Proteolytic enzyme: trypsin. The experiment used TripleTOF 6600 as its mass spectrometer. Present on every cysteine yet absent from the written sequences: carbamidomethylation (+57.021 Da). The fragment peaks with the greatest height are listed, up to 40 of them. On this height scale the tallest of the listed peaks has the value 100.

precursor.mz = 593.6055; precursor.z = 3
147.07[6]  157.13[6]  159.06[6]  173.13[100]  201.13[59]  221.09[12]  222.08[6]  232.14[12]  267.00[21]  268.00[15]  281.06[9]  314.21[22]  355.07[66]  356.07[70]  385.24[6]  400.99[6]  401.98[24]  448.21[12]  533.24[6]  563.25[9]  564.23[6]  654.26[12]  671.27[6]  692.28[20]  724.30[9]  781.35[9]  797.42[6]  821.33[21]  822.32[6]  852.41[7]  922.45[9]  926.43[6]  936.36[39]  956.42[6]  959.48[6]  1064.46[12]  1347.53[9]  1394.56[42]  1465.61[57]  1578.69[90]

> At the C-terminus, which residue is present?
Arginine, written R.

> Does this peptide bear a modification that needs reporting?
No.

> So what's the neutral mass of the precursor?
1777.795 Da, the result of (m/z minus 1.00728) times 3.

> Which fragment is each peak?
232.14 y2 +GR, 448.21 y4 +SE, 563.25 y5 +D, 692.28 y6 +E, 821.33 y7 +E, 936.36 y8 +D, 1064.46 y9 +K, 1394.56 y13, 1465.61 y14 +A, 1578.69 y15 +L, 201.13 b2 +TV, 314.21 b3 +L, 385.24 b4 +A, 724.30 y14-H2O++, 781.35 y15-NH3++, 173.13 a2

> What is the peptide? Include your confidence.
TVLASGADKDEEDSEGR
Match probability: 99%